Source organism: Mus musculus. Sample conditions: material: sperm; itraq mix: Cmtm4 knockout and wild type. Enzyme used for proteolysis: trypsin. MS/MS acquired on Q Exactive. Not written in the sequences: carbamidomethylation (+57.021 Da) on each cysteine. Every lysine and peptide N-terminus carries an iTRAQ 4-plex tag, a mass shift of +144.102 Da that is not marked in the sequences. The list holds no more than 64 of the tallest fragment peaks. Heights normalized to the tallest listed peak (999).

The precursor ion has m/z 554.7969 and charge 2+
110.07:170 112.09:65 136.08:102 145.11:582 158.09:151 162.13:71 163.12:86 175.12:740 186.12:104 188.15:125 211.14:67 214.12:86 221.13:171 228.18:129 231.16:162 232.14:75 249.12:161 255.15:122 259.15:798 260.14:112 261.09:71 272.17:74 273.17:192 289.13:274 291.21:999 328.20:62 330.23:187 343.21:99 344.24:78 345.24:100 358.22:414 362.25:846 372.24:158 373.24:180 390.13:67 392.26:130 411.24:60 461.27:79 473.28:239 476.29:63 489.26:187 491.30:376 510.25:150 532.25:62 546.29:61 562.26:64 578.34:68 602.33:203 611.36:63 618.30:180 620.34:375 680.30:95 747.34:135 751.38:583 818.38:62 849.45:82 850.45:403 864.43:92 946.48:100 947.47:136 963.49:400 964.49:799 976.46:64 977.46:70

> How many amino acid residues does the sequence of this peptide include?
Its length is 7 residues.

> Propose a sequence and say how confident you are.
NVMEEAK
How sure: high, 99%

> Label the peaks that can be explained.
291.21	y1
362.25	y2
259.15	b1
751.38	y5
145.11	whole tag
358.22	b2
850.45	y6
491.30	y3
620.34	y4
473.28	y3-H2O
602.33	y4-H2O
489.26	b3
330.23	a2
618.30	b4
231.16	a1
747.34	b5
461.27	a3
344.24	y2-H2O
261.09	int(ME)
390.13	int(MEE)
818.38	b6
546.29	prec-NH3++

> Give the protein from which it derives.
Coatomer subunit beta' (Copb2, O55029), residues 834 to 840.